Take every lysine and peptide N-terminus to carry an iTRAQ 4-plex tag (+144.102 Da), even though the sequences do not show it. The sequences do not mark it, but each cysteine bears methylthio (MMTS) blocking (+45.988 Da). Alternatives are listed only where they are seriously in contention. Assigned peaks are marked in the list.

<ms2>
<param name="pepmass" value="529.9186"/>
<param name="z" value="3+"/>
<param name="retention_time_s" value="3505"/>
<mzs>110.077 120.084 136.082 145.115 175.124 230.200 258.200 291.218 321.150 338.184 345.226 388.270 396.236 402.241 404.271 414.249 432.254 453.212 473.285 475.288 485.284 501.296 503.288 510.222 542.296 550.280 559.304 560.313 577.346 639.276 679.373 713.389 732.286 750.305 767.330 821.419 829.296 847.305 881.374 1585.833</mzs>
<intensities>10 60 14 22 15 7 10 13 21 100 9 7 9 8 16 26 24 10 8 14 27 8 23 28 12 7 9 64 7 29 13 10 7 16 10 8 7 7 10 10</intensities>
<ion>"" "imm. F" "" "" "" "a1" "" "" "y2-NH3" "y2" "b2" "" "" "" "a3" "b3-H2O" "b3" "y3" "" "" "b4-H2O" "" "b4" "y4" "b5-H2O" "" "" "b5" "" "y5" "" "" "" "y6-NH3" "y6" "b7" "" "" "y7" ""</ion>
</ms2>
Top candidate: LSSAGFNQEGDYR (confident, 99%)
Elemental formula: C65[13C]3H102N19[15N]O24
Bonds covered: 10 of 12
Protein match: Glucose-6-phosphate 1-dehydrogenase (zwf, A0A2W1KKW3)
Protein's organism: Acidithiobacillus ferrooxidans
Measured neutral mass: 1586.734 Da
Order not fixed by the main ion series: L1-S2, Y12-R13

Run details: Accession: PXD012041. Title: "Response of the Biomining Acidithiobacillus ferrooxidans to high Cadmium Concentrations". The sample originates from Acidithiobacillus ferrooxidans ATCC 53993. Conditions of this sample: strain: ATCC 53993; material: cells; itraq mix: control (114), adapted to 100 mM CdSO4 (115), 60 min shock in 75 mM CdSO4 (116). Protein digestion was performed with trypsin. The experiment used TripleTOF 5600 as its mass spectrometer.